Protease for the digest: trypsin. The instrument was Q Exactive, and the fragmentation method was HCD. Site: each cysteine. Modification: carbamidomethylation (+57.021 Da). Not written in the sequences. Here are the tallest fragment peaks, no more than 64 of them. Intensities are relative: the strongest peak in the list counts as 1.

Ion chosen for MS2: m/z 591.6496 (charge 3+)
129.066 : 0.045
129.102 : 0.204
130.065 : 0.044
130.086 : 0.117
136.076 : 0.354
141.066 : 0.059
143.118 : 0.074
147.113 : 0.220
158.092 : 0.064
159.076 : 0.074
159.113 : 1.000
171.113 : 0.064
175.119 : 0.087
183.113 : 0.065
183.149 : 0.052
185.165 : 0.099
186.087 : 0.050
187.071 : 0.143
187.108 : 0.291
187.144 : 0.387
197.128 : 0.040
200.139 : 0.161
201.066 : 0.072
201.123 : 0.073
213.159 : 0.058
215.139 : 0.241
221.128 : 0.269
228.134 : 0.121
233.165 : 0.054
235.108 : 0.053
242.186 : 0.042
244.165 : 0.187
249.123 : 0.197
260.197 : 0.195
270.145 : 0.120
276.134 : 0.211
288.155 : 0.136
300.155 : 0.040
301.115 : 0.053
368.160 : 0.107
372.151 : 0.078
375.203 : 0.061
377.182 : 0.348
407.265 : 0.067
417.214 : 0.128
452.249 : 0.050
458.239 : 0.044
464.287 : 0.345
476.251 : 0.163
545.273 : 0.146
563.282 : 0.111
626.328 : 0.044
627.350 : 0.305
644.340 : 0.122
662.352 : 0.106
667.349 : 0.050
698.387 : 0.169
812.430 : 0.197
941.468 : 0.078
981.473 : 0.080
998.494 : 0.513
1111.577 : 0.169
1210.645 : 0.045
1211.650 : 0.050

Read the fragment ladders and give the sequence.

The precursor ion (m/z 591.6496, charge 3+) has a neutral mass of 1771.927 Da.

Reading the y ions from the C-terminus, with water plus a proton (19.018) as the start:
y1 147.113: +128.095 = K
y2 260.197: +113.084 = L/I
y3 407.265: +147.068 = F
y4 464.287: +57.022 = G
y5 627.350: +163.063 = Y
y6 698.387: +71.037 = A
y7 812.430: +114.043 = N
y8 941.468: +129.038 = E
y9 998.494: +57.026 = G
y10 1111.577: +113.083 = L/I
y11 1210.645: +99.068 = V
Whole peptide (MH+) minus the last y ion: 562.29 = a gap, not read here

The b-ion series, read from the N-terminus, with a start of 1.007 (one proton):
b2 187.108: +186.101 = possibly S + V
b3 288.155: +101.047 = T
b5 563.282: +275.127 = possibly F + Q, or K + M(+15.99)
b6 662.352: +99.070 = V

These singly charged ions give only part of the sequence: <186.101>T<275.127>VLGENAYGFLK. Each L may be isoleucine.

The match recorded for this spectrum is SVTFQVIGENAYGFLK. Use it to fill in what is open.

- SV: calculated 186.100, observed 186.101
- FQ: calculated 275.127, observed 275.127
Peptide mass: 1771.914 Da (calculated).

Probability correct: 0.99
Identified fragments: 147.11 = y1, 260.20 = y2, 407.27 = y3, 464.29 = y4, 627.35 = y5, 698.39 = y6, 812.43 = y7, 941.47 = y8, 998.49 = y9, 1111.58 = y10, 1210.65 = y11, 187.11 = b2, 288.16 = b3, 563.28 = b5, 662.35 = b6, 129.10 = y1-H2O, 130.09 = y1-NH3, 242.19 = y2-H2O, 981.47 = y9-NH3, 270.15 = b3-H2O, 417.21 = b4-H2O, 545.27 = b5-H2O, 644.34 = b6-H2O, 159.11 = a2, 143.12 = int IG-CO, 158.09 = int NA-CO, 159.08 = int GE-CO, 171.11 = int IG, 183.11 = int VT-H2O, 185.17 = int VI-CO, 186.09 = int NA, 187.07 = int GE, 200.14 = int QV-CO, 201.12 = int VT, 213.16 = int VI, 221.13 = int TF-CO, 228.13 = int QV, 235.11 = int AY, 249.12 = int TF, 276.13 = int FQ, 300.16 = int IGE, 301.12 = int GEN, 368.16 = int YGF, 372.15 = int GENA, 375.20 = int FQV, 377.18 = int TFQ, 476.25 = int VTFQ, 136.08 = Imm-Y, 1211.65 = y11 isotope